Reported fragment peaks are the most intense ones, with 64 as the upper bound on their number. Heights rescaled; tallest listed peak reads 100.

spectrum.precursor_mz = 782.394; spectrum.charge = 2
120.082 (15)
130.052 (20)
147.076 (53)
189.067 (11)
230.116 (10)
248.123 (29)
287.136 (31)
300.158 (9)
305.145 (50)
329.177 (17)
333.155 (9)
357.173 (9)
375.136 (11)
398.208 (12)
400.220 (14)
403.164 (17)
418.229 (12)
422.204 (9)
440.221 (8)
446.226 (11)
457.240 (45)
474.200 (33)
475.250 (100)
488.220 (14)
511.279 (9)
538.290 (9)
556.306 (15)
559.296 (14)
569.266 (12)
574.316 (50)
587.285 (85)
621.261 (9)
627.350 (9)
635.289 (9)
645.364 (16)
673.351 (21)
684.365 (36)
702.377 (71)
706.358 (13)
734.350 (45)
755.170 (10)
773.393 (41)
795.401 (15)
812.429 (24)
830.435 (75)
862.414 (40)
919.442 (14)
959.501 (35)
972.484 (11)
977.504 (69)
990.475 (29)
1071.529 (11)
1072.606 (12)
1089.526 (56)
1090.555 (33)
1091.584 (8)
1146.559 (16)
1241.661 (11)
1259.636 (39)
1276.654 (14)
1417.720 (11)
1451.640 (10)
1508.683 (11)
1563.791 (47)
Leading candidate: GMVDALFQGAVGLGTQ - almost certain, 99%
Elemental formula: C68H110N18O22S; Theoretical neutral mass: 1562.7763 Da; Backbone bonds with an ion: 14 of 15; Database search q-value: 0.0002; Order not shown by the fragments: G1-M2
Fragment annotation: 120.082 -> imm F; 130.052 -> y(1)-NH3; 147.076 -> y(1); 189.067 -> b(2); 230.116 -> y(2)-H2O; 248.123 -> y(2); 287.136 -> y(3)-H2O; 305.145 -> y(3); 333.155 -> internal FQG; 400.220 -> y(4)-H2O; 403.164 -> b(4); 418.229 -> y(4); 457.240 -> y(5)-H2O; 474.200 -> b(5); 475.250 -> y(5); 556.306 -> y(6)-H2O; 569.266 -> b(6)-H2O; 574.316 -> y(6); 587.285 -> b(6); 627.350 -> y(7)-H2O; 645.364 -> y(7); 684.365 -> y(8)-H2O; 702.377 -> y(8); 706.358 -> a(7); 734.350 -> b(7); 773.393 -> precursor-H2O 2+; 812.429 -> y(9)-H2O; 830.435 -> y(9); 862.414 -> b(8); 919.442 -> b(9); 959.501 -> y(10)-H2O; 977.504 -> y(10); 990.475 -> b(10); 1071.529 -> b(11)-H2O; 1089.526 -> b(11); 1146.559 -> b(12); 1259.636 -> b(13); 1276.654 -> y(13); 1417.720 -> b(15); 1563.791 -> precursor

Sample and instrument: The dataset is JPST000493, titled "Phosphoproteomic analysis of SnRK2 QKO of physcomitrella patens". The digestion used trypsin. The instrument in this experiment was TripleTOF 5600.